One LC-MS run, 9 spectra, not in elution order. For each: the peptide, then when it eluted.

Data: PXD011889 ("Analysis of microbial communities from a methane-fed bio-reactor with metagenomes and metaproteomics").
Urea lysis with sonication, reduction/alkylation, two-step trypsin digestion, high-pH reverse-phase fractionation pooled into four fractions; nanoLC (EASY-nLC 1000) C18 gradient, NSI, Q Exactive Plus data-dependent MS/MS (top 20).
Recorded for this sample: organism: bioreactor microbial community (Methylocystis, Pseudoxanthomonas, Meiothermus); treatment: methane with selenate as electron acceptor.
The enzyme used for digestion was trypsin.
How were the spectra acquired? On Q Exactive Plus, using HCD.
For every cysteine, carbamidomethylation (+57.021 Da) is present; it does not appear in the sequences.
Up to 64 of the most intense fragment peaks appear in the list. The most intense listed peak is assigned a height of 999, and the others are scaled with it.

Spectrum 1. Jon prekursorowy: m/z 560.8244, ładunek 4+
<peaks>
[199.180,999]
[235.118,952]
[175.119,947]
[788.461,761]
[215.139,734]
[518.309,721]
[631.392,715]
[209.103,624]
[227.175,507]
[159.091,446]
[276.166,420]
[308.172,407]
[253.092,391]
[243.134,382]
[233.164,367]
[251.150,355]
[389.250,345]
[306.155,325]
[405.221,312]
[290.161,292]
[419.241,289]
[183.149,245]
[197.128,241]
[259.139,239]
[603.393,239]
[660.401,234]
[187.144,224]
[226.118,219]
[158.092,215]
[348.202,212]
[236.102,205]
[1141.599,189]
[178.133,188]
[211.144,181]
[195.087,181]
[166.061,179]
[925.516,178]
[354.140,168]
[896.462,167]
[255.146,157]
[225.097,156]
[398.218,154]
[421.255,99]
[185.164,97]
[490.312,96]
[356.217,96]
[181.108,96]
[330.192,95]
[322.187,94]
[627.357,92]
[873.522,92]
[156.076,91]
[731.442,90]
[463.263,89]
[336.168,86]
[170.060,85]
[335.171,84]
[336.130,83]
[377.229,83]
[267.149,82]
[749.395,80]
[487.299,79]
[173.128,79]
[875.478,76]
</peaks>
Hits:
* LPHAVLIELLTDHGAGTLITR | 99%
Marked peaks:
y1: 175.119
y8: 788.461
b5: 518.309
b6: 631.392
y2: 276.166
internal HAV: 308.172
y3: 389.250
internal PHA: 306.155
internal PHAV: 405.221
b4: 419.241
a2: 183.149
y2-NH3: 259.139
a6: 603.393
y6: 660.401
y1-NH3: 158.092
b3: 348.202
y11: 1141.599
b2: 211.144
y9: 925.516
internal TDH: 354.140
internal HAVL: 421.255
a5: 490.312
internal LIE: 356.217
b3-H2O: 330.192
b8: 873.522
y7: 731.442
y9++: 463.263
internal TDH-H2O: 336.130
Retention time: 49.3 min

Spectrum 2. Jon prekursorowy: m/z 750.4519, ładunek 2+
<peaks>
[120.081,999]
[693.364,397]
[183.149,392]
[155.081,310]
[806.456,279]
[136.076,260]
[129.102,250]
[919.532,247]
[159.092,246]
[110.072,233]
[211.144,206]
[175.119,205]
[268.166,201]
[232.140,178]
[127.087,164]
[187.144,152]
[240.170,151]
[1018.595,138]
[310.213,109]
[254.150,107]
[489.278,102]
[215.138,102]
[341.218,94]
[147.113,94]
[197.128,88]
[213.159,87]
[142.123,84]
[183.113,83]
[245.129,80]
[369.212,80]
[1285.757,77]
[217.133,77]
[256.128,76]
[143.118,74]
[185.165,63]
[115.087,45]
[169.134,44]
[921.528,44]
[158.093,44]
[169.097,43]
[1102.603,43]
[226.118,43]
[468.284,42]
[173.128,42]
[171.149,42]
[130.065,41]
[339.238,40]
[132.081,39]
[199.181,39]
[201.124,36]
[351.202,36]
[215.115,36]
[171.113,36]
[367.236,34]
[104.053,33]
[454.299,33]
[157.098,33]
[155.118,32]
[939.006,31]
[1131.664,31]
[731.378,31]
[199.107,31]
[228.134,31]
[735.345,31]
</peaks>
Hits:
* ITGPIVLIGFGSIGR | 99%
Marked peaks:
imm F: 120.081
y7: 693.364
internal PI-CO: 183.149
internal GP: 155.081
y8: 806.456
y9: 919.532
internal PI: 211.144
y1: 175.119
internal GPI: 268.166
y2: 232.140
internal GP-CO: 127.087
a2: 187.144
y10: 1018.595
internal PIV: 310.213
b3-H2O: 254.150
y5: 489.278
b2: 215.138
a4: 341.218
b2-H2O: 197.128
internal IV: 213.159
internal SI-H2O: 183.113
b4: 369.212
y13: 1285.757
internal TGP: 256.128
internal IG-CO: 143.118
internal IV-CO: 185.165
y1-NH3: 158.093
internal SI-CO: 173.128
internal SI: 201.124
b4-H2O: 351.202
y2-NH3: 215.115
internal IG: 171.113
internal GPIV: 367.236
Retention time: 53.1 min

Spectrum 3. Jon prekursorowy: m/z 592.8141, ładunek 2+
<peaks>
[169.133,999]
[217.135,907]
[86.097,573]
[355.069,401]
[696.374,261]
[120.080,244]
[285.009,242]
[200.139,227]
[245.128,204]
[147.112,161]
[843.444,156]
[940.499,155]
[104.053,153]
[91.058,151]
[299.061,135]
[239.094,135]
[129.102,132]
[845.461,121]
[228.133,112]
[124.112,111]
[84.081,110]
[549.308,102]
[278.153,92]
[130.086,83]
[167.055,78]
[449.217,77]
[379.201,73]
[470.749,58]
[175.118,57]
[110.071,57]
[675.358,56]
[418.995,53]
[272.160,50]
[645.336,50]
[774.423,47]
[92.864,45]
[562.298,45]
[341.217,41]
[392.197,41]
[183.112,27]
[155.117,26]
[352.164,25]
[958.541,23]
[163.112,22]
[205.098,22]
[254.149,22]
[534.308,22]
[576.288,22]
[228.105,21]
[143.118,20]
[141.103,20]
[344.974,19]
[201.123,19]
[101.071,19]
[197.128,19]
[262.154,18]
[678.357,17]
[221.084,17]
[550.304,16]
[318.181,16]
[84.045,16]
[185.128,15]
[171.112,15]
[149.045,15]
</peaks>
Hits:
* LMPFFGLTMK | 99%
Marked peaks:
a2: 217.135
imm L/I: 86.097
y6: 696.374
imm F: 120.080
b2: 245.128
y1: 147.112
y7: 843.444
y8: 940.499
imm M: 104.053
y1-H2O: 129.102
imm K-NH3: 84.081
y5: 549.308
y2: 278.153
y1-NH3: 130.086
internal PFFG: 449.217
y3: 379.201
y8++: 470.749
internal GLT: 272.160
internal PFFGL: 562.298
internal PFF: 392.197
internal FFG: 352.164
internal FG: 205.098
internal GLT-H2O: 254.149
internal GL-CO: 143.118
y6-H2O: 678.357
internal FGL: 318.181
internal GL: 171.112
Retention time: 52.2 min

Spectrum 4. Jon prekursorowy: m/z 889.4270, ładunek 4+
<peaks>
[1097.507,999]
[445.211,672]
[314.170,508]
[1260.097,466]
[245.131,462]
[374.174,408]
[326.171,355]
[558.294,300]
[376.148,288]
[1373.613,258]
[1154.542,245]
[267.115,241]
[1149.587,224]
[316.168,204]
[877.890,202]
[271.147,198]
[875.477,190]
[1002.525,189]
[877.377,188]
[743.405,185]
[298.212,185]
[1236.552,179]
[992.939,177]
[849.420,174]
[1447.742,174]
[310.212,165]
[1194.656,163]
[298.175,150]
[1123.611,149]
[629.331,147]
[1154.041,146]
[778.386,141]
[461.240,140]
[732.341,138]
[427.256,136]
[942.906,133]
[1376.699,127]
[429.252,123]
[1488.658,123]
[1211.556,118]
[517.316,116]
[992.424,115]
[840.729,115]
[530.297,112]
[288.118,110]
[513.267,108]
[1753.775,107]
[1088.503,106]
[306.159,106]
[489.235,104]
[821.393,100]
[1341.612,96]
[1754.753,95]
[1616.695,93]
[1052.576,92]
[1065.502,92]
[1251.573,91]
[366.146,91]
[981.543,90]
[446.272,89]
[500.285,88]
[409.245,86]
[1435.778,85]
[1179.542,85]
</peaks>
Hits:
* MIEALIAMYPDIPIVMHQDHGNSEATCASAIR | 99%
Marked peaks:
y20++: 1097.507
b4: 445.211
internal IEA: 314.170
y23++: 1260.097
b2: 245.131
b3: 374.174
internal PDI: 326.171
b5: 558.294
internal YPD: 376.148
y13: 1373.613
y21++ M+1: 1154.542
internal IAM: 316.168
y16++: 877.377
internal ALI: 298.212
y12: 1236.552
y8: 849.420
internal PIV: 310.212
y21++: 1154.041
y7: 778.386
internal IEAL: 427.256
y17++: 942.906
y4-NH3: 429.252
y14: 1488.658
y22++: 1211.556
y5: 517.316
y18++: 992.424
a5: 530.297
internal SEA: 288.118
y16: 1753.775
y20-H2O++: 1088.503
internal YPDI: 489.235
y24++: 1341.612
y15: 1616.695
y10: 1065.502
y23-NH3++: 1251.573
internal AMY: 366.146
y4: 446.272
y5-NH3: 500.285
y11: 1179.542
Retention time: 50.7 min

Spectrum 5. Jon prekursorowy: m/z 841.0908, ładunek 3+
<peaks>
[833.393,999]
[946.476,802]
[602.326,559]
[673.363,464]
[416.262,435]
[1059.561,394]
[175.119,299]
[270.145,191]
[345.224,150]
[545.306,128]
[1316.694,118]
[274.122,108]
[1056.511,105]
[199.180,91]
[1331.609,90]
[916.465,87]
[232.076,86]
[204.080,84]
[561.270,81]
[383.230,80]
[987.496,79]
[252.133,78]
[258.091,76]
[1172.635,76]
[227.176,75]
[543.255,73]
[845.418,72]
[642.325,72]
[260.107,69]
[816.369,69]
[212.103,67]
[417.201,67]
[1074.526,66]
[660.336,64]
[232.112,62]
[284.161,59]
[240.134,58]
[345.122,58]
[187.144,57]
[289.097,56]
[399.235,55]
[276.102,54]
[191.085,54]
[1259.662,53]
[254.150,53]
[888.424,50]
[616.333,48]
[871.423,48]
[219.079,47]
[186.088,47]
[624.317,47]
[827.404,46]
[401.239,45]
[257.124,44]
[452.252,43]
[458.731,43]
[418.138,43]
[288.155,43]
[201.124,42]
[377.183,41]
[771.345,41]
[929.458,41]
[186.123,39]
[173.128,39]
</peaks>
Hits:
* VSTLCVGQAASMGSLLLCAGEAGLR | 99%
Marked peaks:
y8: 833.393
y9: 946.476
y6: 602.326
y7: 673.363
y4: 416.262
y10: 1059.561
y1: 175.119
b3-H2O: 270.145
y3: 345.224
y5: 545.306
y13: 1316.694
internal LC: 274.122
b11-H2O: 1056.511
internal LL-CO: 199.180
b14-H2O: 1331.609
internal CA: 232.076
internal CA-CO: 204.080
b5: 561.270
b4-H2O: 383.230
b10: 987.496
internal SMG-H2O: 258.091
y11: 1172.635
internal LL: 227.176
b5-H2O: 543.255
b8: 845.418
b6-H2O: 642.325
internal CV: 260.107
y8-NH3: 816.369
y8++: 417.201
b11: 1074.526
b6: 660.336
internal CV-CO: 232.112
internal CAG: 289.097
y4-NH3: 399.235
internal SMG: 276.102
internal SM-CO: 191.085
internal SM: 219.079
internal GQ: 186.088
b8-H2O: 827.404
b4: 401.239
internal GQA: 257.124
internal CAGE: 418.138
b3: 288.155
internal SL: 201.124
y9-NH3: 929.458
internal SL-CO: 173.128
Retention time: 54.2 min

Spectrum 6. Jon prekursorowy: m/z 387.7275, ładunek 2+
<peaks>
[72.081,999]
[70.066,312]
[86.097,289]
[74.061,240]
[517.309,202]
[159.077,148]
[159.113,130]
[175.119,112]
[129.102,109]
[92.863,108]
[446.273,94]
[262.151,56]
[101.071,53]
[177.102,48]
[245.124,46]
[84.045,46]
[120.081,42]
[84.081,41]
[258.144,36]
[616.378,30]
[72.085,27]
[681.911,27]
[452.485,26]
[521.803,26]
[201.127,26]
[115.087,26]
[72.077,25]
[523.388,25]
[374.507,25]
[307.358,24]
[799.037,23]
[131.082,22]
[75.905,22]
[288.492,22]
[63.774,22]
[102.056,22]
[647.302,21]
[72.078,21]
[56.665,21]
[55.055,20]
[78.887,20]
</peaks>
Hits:
* TGVAAISR | 95%
Marked peaks:
imm V: 72.081
imm L/I: 86.097
a1: 74.061
y5: 517.309
b2: 159.077
y1: 175.119
y4: 446.273
y2: 262.151
y2-NH3: 245.124
b3: 258.144
y6: 616.378
a2: 131.082
Retention time: 13.1 min

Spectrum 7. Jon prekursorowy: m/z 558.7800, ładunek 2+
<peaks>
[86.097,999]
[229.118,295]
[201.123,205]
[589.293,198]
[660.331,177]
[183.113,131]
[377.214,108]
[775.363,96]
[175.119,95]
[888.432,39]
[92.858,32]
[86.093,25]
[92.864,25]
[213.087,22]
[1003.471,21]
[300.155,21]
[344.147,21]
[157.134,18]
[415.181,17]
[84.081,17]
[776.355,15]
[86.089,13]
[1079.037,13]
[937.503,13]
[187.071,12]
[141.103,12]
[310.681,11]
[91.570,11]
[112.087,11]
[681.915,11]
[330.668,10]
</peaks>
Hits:
* LDLDAPDTTR | 99%
Marked peaks:
imm L/I: 86.097
b2: 229.118
a2: 201.123
y5: 589.293
y6: 660.331
y3: 377.214
y7: 775.363
y1: 175.119
internal PD: 213.087
y9: 1003.471
internal LDA: 300.155
internal DLD: 344.147
internal DLDA: 415.181
internal DA: 187.071
imm R-NH3: 112.087
y6++: 330.668
Retention time: 23.6 min

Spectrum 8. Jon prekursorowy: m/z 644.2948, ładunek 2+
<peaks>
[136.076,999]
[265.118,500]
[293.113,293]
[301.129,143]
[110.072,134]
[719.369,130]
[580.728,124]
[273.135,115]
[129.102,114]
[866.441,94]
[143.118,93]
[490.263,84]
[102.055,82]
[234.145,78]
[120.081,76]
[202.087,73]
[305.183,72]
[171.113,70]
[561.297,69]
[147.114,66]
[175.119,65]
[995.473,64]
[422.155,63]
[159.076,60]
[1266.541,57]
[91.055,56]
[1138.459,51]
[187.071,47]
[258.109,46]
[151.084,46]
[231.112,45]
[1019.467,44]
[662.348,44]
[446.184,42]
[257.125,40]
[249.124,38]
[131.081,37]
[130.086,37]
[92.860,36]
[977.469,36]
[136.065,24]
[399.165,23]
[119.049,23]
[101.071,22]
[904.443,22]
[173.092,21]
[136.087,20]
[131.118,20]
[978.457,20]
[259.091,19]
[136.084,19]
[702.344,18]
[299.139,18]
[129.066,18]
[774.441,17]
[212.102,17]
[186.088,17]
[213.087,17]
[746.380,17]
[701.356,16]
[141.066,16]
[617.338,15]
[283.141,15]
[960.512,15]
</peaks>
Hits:
* YEEFGTAGQASK | 99%
Marked peaks:
imm Y: 136.076
a2: 265.118
b2: 293.113
y8: 719.369
y1-H2O: 129.102
y9: 866.441
y5: 490.263
imm E: 102.055
y2: 234.145
imm F: 120.081
y3: 305.183
y6: 561.297
y1: 147.114
y10: 995.473
b3: 422.155
internal GT: 159.076
y7: 662.348
internal AGQ: 257.125
internal GT-CO: 131.081
y1-NH3: 130.086
y10-H2O: 977.469
imm Q: 101.071
internal TA: 173.092
y10-NH3: 978.457
internal EE: 259.091
y8-NH3: 702.344
internal AG: 129.066
internal GQ: 186.088
y8-H2O: 701.356
internal GT-H2O: 141.066
Retention time: 17.9 min

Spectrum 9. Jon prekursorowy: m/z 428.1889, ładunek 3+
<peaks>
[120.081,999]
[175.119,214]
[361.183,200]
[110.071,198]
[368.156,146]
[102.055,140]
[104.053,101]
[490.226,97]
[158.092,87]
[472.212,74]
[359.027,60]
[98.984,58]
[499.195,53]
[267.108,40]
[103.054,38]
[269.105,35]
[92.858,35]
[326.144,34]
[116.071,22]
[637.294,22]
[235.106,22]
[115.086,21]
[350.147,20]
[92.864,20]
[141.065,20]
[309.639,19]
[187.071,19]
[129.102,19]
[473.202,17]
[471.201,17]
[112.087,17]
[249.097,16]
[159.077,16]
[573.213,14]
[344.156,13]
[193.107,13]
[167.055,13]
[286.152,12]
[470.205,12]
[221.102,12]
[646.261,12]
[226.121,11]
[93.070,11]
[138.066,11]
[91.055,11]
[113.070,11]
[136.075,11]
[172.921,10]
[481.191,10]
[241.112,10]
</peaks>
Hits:
* TEHMFFEGER | 99%
Marked peaks:
imm F: 120.081
y1: 175.119
y3: 361.183
imm H: 110.071
b3: 368.156
imm E: 102.055
imm M: 104.053
y4: 490.226
y1-NH3: 158.092
y4-H2O: 472.212
b4: 499.195
internal EH: 267.108
internal HM: 269.105
y5: 637.294
b3-H2O: 350.147
internal EG: 187.071
y4-NH3: 473.202
a4: 471.201
imm R-NH3: 112.087
internal EH-H2O: 249.097
internal EG-CO: 159.077
y3-NH3: 344.156
y2-H2O: 286.152
b5: 646.261
b4-H2O: 481.191
internal HM-CO: 241.112
Retention time: 25.9 min